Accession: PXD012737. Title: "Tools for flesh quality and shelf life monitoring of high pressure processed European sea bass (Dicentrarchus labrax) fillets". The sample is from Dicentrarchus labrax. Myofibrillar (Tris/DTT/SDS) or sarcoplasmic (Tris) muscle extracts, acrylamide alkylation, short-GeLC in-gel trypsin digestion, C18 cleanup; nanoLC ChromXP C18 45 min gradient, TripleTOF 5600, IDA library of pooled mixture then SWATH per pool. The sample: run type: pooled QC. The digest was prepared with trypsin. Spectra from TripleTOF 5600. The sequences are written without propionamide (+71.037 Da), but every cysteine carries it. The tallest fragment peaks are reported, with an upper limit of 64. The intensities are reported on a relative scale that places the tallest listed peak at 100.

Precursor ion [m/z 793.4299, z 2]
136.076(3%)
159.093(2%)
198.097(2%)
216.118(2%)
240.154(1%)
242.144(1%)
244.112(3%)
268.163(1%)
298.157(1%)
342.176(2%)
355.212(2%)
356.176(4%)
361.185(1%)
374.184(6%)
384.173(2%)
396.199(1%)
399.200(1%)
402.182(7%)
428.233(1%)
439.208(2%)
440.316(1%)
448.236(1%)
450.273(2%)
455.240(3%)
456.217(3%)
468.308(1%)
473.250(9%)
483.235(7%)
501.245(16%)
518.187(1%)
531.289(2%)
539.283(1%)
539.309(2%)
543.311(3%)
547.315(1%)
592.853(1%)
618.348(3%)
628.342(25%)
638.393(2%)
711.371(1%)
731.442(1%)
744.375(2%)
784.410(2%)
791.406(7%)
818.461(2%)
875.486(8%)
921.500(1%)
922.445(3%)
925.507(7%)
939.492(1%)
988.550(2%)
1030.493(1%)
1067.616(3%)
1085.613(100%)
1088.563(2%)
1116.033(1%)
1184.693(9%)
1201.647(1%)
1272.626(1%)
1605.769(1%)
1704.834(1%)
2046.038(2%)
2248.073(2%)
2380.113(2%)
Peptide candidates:
  GTGWVPIGSIAVETAK (near certain)
Precursor error: -3.7 ppm | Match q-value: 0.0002 | From protein: Nebulin (NEB, A0A8C4F3W3) | Precursor neutral mass: 1584.845 Da | Stretches of unproven order: G1-W4, E13-K16
Assigned peaks:
* 159.09 = immonium W
* 374.18 = a4
* 384.17 = b4-H2O
* 402.18 = b4
* 448.24 = y4
* 473.25 = a5
* 483.24 = b5-H2O
* 501.25 = b5
* 543.31 = y11++
* 547.32 = y5
* 592.85 = y12++
* 618.35 = y6
* 711.37 = b7
* 731.44 = y7
* 818.46 = y8
* 875.49 = y9
* 988.55 = y10
* 1067.62 = y11-H2O
* 1085.61 = y11
* 1184.69 = y12